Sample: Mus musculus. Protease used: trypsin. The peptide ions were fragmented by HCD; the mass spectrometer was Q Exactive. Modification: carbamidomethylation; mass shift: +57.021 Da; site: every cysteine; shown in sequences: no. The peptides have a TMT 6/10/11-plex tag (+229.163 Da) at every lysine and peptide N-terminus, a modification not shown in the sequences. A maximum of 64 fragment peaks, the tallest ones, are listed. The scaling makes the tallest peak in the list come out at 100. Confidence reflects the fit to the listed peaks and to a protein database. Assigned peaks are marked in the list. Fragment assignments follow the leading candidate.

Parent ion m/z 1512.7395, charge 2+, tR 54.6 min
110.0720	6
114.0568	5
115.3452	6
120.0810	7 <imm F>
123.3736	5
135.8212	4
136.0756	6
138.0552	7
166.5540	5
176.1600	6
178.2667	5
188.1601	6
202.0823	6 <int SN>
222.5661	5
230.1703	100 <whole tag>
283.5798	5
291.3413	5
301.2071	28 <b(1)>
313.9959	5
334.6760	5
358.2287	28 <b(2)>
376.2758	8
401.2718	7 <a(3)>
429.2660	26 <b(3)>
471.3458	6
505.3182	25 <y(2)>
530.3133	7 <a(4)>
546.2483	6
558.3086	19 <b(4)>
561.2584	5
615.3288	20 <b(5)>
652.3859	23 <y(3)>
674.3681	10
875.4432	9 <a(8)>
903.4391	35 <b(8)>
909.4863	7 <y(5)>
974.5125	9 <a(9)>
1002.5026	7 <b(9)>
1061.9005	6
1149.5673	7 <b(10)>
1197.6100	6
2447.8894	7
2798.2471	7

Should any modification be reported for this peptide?
Yes, report oxidation on M12.

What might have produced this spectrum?
AGAEGSSNVFSM[+15.9949]FDQTQIQEFKE - 99%